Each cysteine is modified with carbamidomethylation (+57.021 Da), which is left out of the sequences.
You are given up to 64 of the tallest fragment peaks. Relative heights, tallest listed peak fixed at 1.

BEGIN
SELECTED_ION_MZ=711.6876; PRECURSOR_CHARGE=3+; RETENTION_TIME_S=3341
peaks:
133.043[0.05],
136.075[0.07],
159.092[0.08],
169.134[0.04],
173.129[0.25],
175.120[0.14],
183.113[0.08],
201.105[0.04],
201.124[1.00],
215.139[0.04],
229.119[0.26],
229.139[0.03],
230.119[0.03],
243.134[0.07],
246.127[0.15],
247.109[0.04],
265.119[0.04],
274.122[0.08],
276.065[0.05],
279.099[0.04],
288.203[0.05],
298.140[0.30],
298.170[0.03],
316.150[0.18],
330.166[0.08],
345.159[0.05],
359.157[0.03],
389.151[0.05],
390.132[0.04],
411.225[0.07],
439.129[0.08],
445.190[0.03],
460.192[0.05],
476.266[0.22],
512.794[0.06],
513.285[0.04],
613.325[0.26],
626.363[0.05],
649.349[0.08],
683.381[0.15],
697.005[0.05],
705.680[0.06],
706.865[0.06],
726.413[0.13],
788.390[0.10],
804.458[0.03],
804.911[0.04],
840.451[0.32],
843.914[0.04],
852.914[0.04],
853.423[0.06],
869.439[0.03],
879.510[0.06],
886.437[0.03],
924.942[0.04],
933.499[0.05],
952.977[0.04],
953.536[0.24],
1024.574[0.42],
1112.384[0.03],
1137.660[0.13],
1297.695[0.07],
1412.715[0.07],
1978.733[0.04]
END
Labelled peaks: 201.124 = a2, 1024.574 = y9, 840.451 = y7, 298.140 = b3-H2O, 613.325 = y5, 229.119 = b2, 953.536 = y8, 476.266 = y4, 316.150 = b3, 246.127 = int(CL-CO), 175.120 = y1, 726.413 = y6, 1137.660 = y10, 788.390 = y13++, 439.129 = int(YDC), 274.122 = int(CL), 649.349 = y11++, 330.166 = int(SLE), 243.134 = int(LE), 136.075 = imm. Y, 1297.695 = y11, 411.225 = b4-H2O, 1412.715 = y12, 705.680 = prec-H2O+++, 706.865 = y12++, 853.423 = y14++ isotope, 512.794 = y9++, 276.065 = int(DC), 389.151 = int(DCL), 345.159 = int(CLA), 288.203 = y2, 133.043 = imm. C(cam), 952.977 = y16++, 215.139 = int(LE-CO), 852.914 = y14++, 279.099 = int(YD), 843.914 = y14-H2O++
ID: DLSLEYDCLALNLHGMIR [high]
Modified residues: only the fixed ones
Molecular formula: C92H149N25O29S2
Calculated mass: 2132.0394 Da
Explained intensity: 78%
Bonds covered: 15 of 17
Protein: Interleukin-1 receptor-like 1 (Il1rl1, P14719)
Organism: Mus musculus
Measured neutral mass: 2132.041 Da
Residues the ladder does not order: D1-L2, G15-M16
Probably co-isolated: VREQLGPVTQEFWDNLEKETASLR, 4+, precursor 712.12. Ions: 626.363 = b5, 683.381 = b6, 804.458 = y7, 879.510 = b8, 933.499 = y8

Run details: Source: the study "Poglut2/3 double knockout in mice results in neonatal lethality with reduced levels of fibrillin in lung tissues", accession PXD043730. Origin (species): Mus musculus. Digestion: trypsin. Spectra from Q Exactive, fragmentation method HCD.